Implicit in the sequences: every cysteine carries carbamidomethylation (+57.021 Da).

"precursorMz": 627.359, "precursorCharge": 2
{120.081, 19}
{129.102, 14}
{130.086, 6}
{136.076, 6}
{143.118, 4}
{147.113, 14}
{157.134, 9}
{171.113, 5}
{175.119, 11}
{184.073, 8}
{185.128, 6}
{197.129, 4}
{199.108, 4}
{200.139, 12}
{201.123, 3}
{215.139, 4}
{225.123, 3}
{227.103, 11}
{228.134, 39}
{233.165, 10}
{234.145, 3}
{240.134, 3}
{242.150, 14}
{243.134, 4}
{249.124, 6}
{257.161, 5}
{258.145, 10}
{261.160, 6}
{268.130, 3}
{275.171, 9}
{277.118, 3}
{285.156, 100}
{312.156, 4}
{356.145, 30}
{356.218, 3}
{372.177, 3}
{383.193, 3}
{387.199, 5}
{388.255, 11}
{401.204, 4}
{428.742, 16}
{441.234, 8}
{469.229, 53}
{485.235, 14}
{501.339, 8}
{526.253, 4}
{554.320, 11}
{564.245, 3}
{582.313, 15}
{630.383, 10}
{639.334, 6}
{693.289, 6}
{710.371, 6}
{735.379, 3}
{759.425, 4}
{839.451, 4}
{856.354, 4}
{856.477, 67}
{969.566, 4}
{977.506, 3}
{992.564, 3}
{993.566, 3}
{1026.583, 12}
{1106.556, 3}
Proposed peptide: (+43.01)-AIGLPEELIQK 0.99
Modifications: carbamylation on the N-terminus
Explained intensity: 73%
Cleavages seen: 9 of 10
Species: Homo sapiens
Neutral mass: 1252.703 Da
Ion assignments: b3 at 285.156 | y7 at 856.477 | int(LPEE) at 469.229 | b2 at 228.134 | int(PEE) at 356.145 | y7^2 at 428.742 | int(PEELI) at 582.313 | int(IQ) at 242.150 | y1 at 147.113 | y1-H2O at 129.102 | y9 at 1026.583 | a2 at 200.139 | int(PE) at 227.103 | y3 at 388.255 | y2-NH3 at 258.145 | y5 at 630.383 | y2 at 275.171 | y4 at 501.339 | y1-NH3 at 130.086 | int(PEELIQ) at 710.371 | int(IG) at 171.113 | a3 at 257.161 | int(PE-CO) at 199.108 | y8 at 969.566 | int(EL) at 243.134 | y6 at 759.425 | int(EL-CO) at 215.139 | int(IG-CO) at 143.118 | y7-NH3 at 839.451 | int(ELI) at 356.218 | int(EL-H2O) at 225.123 | int(EEL) at 372.177

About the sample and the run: The material is from Homo sapiens. Conditions of this sample: clinical group: histologically normal; time: fetal; material: liver; extract: basic reversed-phase peptide fractionation; method: basic reversed-phase fractionation, LTQ Orbitrap Elite; fraction: 10. The proteins had been digested by trypsin. Fragmentation technique: HCD.